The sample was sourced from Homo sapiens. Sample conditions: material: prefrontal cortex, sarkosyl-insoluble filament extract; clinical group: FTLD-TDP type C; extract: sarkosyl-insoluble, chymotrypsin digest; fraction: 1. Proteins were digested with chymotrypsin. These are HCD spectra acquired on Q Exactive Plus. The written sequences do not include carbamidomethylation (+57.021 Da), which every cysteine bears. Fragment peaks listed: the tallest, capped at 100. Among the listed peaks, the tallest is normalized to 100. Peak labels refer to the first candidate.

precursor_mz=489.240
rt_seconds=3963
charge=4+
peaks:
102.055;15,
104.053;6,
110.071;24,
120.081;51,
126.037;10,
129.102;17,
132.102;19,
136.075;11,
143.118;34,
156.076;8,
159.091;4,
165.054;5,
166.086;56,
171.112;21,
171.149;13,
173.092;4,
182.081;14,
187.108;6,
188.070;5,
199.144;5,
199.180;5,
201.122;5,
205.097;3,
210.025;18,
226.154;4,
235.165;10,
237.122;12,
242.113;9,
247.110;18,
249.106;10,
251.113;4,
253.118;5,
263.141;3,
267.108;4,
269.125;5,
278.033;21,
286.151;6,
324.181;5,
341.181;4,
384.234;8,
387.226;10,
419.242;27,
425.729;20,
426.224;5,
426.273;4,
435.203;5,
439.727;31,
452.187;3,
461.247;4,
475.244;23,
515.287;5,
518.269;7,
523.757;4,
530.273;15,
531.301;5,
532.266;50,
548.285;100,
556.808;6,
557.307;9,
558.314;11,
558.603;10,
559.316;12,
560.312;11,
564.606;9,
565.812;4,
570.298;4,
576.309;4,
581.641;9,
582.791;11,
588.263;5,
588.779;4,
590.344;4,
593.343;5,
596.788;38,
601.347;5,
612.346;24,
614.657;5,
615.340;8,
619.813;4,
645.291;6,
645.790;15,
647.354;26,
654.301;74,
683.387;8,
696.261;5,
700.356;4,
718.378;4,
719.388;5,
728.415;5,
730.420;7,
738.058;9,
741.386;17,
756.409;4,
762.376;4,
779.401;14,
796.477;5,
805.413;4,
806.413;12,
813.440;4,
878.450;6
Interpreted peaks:
- immonium E, 102.055
- immonium M, 104.053
- immonium H, 110.071
- y1, 132.102
- y2, 263.141
- int. EH, 267.108
- int. ER, 286.151
- y5^2, 324.181
- b3, 384.234
- y3, 419.242
- b7^2, 439.727
- int. EHAN, 452.187
- b8^2, 475.244
- b9-NH3^2, 523.757
- y4-H2O, 530.273
- b9^2, 532.266
- y4, 548.285
- b14^3, 564.606
- b10^2, 596.788
- b5, 612.346
- b11-H2O^2, 645.291
- b11-NH3^2, 645.790
- y5, 647.354
- b11^2, 654.301
- b6, 741.386
- y6, 762.376
- b7, 878.450
Likeliest peptide: LRNIDEHANEDVERML (0.99)
Modifications: none; Formula: C80H132N26O29S; Bond coverage: 12 of 15; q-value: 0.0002; Protein: Ras-related protein Rab-10 (RAB10, P61026); Protein positions: 104-119; Species: Homo sapiens; Measured neutral mass: 1952.931 Da